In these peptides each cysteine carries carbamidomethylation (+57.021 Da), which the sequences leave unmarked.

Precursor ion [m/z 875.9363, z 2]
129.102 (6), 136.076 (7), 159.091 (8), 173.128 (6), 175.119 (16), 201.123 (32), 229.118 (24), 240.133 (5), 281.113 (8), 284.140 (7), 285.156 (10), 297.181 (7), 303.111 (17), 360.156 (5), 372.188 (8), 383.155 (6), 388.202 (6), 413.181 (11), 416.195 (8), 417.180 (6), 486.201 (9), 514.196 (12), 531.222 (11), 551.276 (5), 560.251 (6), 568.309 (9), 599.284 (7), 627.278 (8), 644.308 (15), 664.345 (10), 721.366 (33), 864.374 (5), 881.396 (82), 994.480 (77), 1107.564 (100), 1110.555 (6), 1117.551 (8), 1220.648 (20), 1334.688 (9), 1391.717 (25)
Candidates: {"DLMGNILLCGGSTMLR": 0.99}
Calculated mass: 1749.8576 Da | Precursor error: +0.3 ppm | Explained intensity: 80% | Cleavages seen: 10 of 15 | Protein's organism: Ovis aries | Stretches of unproven order: D1-L2, G11-L15
Fragment assignments: y1 at 175.119, a2 at 201.123, b2 at 229.118, int. GNI at 285.156, int. MGN at 303.111, b3 at 360.156, int. LMGN at 416.195, b4 at 417.180, b5-NH3 at 514.196, b5 at 531.222, b6-NH3 at 627.278, b6 at 644.308, y6 at 664.345, y7 at 721.366, y8-NH3 at 864.374, y8 at 881.396, y9 at 994.480, y10 at 1107.564, y11 at 1220.648, y12 at 1334.688, y13 at 1391.717

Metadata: This sample is of Ovis aries origin. Enzyme used for proteolysis: trypsin. Recorded on Q Exactive Plus.